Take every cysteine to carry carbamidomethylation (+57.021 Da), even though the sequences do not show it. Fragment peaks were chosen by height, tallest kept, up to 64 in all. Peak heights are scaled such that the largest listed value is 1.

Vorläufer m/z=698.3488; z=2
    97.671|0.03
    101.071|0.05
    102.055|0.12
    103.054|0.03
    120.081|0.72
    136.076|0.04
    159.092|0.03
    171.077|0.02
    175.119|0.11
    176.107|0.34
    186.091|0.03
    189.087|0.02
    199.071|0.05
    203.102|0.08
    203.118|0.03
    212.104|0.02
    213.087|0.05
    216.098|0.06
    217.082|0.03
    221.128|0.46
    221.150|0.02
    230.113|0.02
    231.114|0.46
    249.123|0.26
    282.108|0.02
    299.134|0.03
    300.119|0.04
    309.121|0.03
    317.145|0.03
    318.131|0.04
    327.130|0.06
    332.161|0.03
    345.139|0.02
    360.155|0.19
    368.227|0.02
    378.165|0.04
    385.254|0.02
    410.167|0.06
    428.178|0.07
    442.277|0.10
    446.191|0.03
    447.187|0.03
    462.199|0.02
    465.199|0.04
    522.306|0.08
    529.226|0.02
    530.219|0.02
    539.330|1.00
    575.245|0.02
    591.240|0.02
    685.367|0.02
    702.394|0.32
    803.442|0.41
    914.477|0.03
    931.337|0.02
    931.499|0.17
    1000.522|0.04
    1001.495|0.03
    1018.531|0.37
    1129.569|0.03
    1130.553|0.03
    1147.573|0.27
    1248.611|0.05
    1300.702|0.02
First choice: FTESQTYPGPIR
Reliability: 99%
Calculated monoisotopic mass: 1394.6830 Da | Share of listed intensity explained: 86% | Bonds covered: 10 of 11 | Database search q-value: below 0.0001 | From protein: Ubiquitin-like domain-containing protein (LtaPh_2522800, A0A640KJV3) | Residues: 36-47 | Species: Leishmania tarentolae
Matched peaks:
175.119 y1
385.254 y3
442.277 y4
539.330 y5
702.394 y6
803.442 y7
931.499 y8
1018.531 y9
1147.573 y10
1248.611 y11
249.123 b2
378.165 b3
465.199 b4
368.227 y3-NH3
522.306 y5-NH3
685.367 y6-NH3
914.477 y8-NH3
1000.522 y9-H2O
1001.495 y9-NH3
1129.569 y10-H2O
1130.553 y10-NH3
231.114 b2-H2O
360.155 b3-H2O
447.187 b4-H2O
575.245 b5-H2O
221.128 a2
189.087 int ES-CO
199.071 int ES-H2O
212.104 int QT-H2O
216.098 int SQ
217.082 int ES
230.113 int QT
299.134 int SQT-H2O
300.119 int TES-H2O
317.145 int SQT
318.131 int TES
327.130 int ESQ-H2O
345.139 int ESQ
446.191 int TESQ
101.071 imm(Q)
102.055 imm(E)
120.081 imm(F)
136.076 imm(Y)

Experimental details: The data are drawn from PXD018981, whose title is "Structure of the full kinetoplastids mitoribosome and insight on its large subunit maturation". Species listed for the study: Leishmania tarentolae and Trypanosoma cruzi cruzi. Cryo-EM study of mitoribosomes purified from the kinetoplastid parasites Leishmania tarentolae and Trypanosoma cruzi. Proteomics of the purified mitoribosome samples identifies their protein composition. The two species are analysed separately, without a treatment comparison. Digestion protease: trypsin. Instrument for these spectra: Q Exactive.